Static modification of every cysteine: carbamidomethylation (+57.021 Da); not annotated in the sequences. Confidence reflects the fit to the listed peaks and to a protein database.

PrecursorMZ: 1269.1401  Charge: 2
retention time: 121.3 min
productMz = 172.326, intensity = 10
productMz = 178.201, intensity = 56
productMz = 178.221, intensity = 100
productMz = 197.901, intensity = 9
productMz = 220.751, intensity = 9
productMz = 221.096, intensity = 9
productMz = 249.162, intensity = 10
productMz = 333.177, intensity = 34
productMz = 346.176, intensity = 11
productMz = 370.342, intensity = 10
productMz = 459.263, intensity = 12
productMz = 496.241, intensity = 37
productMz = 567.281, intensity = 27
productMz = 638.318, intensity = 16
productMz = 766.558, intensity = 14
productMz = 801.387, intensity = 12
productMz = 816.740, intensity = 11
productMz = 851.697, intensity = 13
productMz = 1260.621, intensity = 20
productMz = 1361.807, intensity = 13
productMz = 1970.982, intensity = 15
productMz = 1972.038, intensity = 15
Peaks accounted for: [(333.18, "y3 +GEK"), (496.24, "y4 +Y"), (567.28, "y5 +A"), (638.32, "y6 +A"), (801.39, "y7 +Y"), (1970.98, "b17"), (346.18, "b3-H2O"), (459.26, "b4-H2O"), (249.16, "a2"), (1260.62, "p-NH3²⁺")]
Match: YLSLLTTLSNRVCSQYAAYGEK
Conf.: possible

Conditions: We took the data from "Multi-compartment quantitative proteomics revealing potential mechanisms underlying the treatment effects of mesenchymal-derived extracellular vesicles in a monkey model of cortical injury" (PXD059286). Taxonomy: Macaca mulatta. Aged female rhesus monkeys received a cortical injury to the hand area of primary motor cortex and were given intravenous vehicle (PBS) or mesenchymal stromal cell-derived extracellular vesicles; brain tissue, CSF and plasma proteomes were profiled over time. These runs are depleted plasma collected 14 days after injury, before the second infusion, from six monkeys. Cleaved with trypsin. MS2 spectra: HCD, acquired on Orbitrap Fusion Lumos.